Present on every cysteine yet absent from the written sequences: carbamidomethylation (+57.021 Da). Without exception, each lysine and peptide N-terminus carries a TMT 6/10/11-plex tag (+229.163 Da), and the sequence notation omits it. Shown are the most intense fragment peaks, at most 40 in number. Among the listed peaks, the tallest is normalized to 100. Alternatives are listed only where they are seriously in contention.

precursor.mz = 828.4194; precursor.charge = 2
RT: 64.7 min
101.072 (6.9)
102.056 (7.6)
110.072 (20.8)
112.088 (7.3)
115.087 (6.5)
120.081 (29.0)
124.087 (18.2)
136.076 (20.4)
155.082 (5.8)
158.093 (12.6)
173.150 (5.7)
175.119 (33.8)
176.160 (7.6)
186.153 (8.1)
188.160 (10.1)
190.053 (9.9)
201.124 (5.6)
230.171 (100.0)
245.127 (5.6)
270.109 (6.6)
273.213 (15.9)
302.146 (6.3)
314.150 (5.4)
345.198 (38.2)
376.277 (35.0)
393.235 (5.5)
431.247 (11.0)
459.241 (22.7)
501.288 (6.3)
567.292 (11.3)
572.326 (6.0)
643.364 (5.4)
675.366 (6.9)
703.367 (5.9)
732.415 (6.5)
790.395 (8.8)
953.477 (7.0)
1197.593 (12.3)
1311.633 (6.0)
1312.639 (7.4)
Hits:
* DNPFSLGETFGSR [99%]
Mods: only the fixed ones
Monoisotopic mass: 1654.8154 Da
Share of listed intensity explained: 61%
Organism: Mus musculus
Precursor neutral mass: 1654.824 Da
Residues the ladder does not order: P3-F4, L6-E8, T9-S12
What each peak is: {"immonium E": 102.056, "immonium R-NH3": 112.088, "immonium F": 120.081, "y1-NH3": 158.093, "y1": 175.119, "whole tag": 230.171, "y2-NH3": 245.127, "y3-NH3": 302.146, "b1": 345.198, "a2": 431.247, "b2": 459.241, "y5": 567.292, "a4": 675.366, "b4": 703.367, "b5": 790.395, "y9": 953.477, "y11": 1197.593, "y12": 1311.633, "y12+i": 1312.639}

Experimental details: This one is from Mus musculus. Sample details: material: skeletal muscle. Digestion was done with trypsin. Tandem mass spectra were obtained on Q Exactive HF.